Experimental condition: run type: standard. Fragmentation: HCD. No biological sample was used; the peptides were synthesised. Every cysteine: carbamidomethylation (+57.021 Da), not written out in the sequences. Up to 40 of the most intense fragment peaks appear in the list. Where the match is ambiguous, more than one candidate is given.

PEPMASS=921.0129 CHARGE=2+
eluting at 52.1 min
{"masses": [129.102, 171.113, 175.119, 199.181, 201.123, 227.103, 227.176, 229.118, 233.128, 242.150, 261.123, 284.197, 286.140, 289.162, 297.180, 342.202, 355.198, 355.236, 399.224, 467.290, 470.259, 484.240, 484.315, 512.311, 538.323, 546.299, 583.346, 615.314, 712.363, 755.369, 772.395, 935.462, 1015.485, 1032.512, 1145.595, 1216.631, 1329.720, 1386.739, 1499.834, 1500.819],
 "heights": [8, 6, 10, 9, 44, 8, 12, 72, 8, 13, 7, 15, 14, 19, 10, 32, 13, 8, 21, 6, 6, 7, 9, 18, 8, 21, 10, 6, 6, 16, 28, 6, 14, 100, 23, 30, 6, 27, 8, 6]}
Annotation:
ion	m/z
y1	175.119
y2	289.162
y4	546.299
y6	772.395
y7	935.462
y8	1032.512
y9	1145.595
y10	1216.631
y11	1329.720
y12	1386.739
y13	1499.834
b2	229.118
b3	342.202
b5	512.311
y6-NH3	755.369
y8-NH3	1015.485
a2	201.123
a5	484.315
int(LG)	171.113
int(LL-CO)	199.181
int(PE)	227.103
int(LL)	227.176
int(PY-CO)	233.128
int(GLA)	242.150
int(PY)	261.123
int(LLG)	284.197
int(PEK)	355.198
int(LGLA)	355.236
int(PEKE)	484.240
int(PYPEK)	615.314
Likeliest peptide: DLLLGLALPYPEKENR
Confidence: 99%
Modifications: none; Chemical formula: C84H137N21O25; Precursor mass error: +1.0 ppm; Share of listed intensity explained: 86%; Cleavages seen: 12 of 15; Order not fixed by the main ion series: D1-L2, P11-E12, K13-E14